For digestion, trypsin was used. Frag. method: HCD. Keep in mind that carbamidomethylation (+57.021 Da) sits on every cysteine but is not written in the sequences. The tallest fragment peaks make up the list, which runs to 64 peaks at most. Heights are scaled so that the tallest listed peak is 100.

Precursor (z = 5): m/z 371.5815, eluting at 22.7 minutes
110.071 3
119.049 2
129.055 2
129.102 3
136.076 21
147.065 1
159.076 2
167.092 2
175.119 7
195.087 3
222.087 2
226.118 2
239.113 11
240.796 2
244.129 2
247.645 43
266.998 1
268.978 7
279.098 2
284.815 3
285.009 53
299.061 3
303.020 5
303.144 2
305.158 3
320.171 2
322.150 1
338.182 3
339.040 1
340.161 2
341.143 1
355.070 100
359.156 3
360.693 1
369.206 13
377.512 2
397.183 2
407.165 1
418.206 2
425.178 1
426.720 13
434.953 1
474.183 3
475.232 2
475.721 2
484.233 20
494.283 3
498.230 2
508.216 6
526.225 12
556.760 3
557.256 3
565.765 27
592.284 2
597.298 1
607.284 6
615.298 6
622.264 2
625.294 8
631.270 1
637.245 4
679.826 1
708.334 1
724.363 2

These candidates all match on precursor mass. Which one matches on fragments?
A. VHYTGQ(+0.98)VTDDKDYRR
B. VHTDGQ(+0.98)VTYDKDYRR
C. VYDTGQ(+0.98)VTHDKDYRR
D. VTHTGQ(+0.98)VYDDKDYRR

The answer is D, VTHTGQ(+0.98)VYDDKDYRR.

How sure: 99%
Assignments:
247.645 → y3²⁺
565.765 → y8²⁺
136.076 → imm(Y)
484.233 → y7²⁺
426.720 → y6²⁺
369.206 → y5²⁺
239.113 → int. TH
625.294 → b6
175.119 → y1
607.284 → b6-H2O
615.298 → y9²⁺
494.283 → y3
284.815 → y6³⁺
338.182 → b3
557.256 → y8-NH3²⁺
359.156 → int. DDK
474.183 → int. DDKD
305.158 → y4²⁺
556.760 → y8-H2O²⁺
110.071 → imm(H)
475.721 → y7-NH3²⁺
377.512 → y8³⁺
279.098 → int. YD
475.232 → y7-H2O²⁺
724.363 → b7
320.171 → b3-H2O
340.161 → int. THT
418.206 → y6-NH3²⁺
397.183 → int. THTG
159.076 → int. TG
244.129 → int. DK
592.284 → y4-NH3
597.298 → a6
425.178 → int. HTGQ(+0.98)
708.334 → y11²⁺
322.150 → int. THT-H2O
679.826 → y10²⁺
360.693 → y5-NH3²⁺